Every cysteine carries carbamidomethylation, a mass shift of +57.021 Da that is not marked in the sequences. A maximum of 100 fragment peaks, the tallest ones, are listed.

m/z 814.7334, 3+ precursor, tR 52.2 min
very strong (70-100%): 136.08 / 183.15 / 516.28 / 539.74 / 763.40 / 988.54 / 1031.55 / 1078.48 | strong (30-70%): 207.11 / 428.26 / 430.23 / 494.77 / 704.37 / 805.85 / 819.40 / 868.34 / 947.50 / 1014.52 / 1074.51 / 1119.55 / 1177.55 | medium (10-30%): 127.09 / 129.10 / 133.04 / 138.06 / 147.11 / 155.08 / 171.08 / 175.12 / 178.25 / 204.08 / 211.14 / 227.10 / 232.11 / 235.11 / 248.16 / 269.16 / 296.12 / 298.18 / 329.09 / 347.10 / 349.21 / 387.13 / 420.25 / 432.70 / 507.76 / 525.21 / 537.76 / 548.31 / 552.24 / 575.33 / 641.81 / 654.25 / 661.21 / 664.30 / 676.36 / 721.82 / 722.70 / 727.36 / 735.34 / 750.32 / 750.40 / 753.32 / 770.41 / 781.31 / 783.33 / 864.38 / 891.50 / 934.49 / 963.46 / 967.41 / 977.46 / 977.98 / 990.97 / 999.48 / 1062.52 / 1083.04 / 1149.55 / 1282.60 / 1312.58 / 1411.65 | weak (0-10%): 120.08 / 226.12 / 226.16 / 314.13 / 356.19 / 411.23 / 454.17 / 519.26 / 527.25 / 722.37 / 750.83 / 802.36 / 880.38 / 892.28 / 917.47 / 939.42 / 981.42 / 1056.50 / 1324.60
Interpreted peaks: 147.11 [y1+]; 248.16 [y2+]; 349.21 [y3+]; 420.25 [y4+]; 548.31 [y5+]; 676.36 [y6+]; 763.40 [y7+]; 934.49 [y8+]; 1031.55 [y9+]; 516.28 [y9++]; 999.48 [y19++]; 235.11 [b2+]; 1312.58 [b13+]; 1411.65 [b14+]; 129.10 [y1-H2O+]; 917.47 [y8-NH3+]; 1014.52 [y9-NH3+]; 507.76 [y9-NH3++]; 990.97 [y19-NH3++]; 207.11 [a2+]; 298.18 [int. PIS]; 356.19 [int. PK(carb)S]; 527.25 [int. PISGGD]; 136.08 [Imm-Y]
Best hit: YAPISGGDHAEVDVPK(carb)SQQATTK
Assignment confidence: fairly high
Calculated monoisotopic mass: 2441.1823 Da
Mass error: -1.6 ppm
Cleavages seen: 12 of 22
Species: Homo sapiens
Precursor neutral mass: 2441.178 Da

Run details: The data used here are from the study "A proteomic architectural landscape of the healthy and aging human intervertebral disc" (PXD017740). Origin (species): Homo sapiens. Sample details: material: intervertebral disc; extract: 4M guanidine hydrochloride extract, tryptic peptides; fraction: high pH reversed-phase fraction 2. Peptides were generated by digestion with trypsin. Spectra were recorded on Orbitrap Fusion Lumos using HCD fragmentation.